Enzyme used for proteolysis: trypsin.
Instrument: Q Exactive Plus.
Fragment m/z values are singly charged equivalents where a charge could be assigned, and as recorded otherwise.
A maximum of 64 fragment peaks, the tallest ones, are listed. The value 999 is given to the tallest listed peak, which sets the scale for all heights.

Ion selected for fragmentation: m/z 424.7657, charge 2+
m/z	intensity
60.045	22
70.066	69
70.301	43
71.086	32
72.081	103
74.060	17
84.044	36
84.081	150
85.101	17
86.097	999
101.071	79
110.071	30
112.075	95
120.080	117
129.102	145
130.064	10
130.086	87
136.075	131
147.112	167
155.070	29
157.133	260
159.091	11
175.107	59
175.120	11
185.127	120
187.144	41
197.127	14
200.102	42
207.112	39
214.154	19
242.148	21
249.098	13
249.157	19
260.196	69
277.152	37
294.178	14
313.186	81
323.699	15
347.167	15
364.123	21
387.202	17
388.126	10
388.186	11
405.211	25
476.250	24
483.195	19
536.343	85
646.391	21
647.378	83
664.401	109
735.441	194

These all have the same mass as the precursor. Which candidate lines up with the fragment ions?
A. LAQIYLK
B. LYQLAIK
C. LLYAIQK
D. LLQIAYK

A

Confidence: very strong, 98%
Annotation:
ion	m/z
Q-NH3 immonium	84.044
K-NH3 immonium	84.081
L/I immonium	86.097
Q immonium	101.071
y1-H2O	129.102
y1-NH3	130.086
Y immonium	136.075
y1	147.112
a2	157.133
b2	185.127
AQ internal	200.102
QI-CO internal	214.154
QI internal	242.148
IY-CO internal	249.157
y2	260.196
IY internal	277.152
b3	313.186
QIY internal	405.211
AQIY internal	476.250
y4	536.343
y5-NH3	647.378
y5	664.401
y6	735.441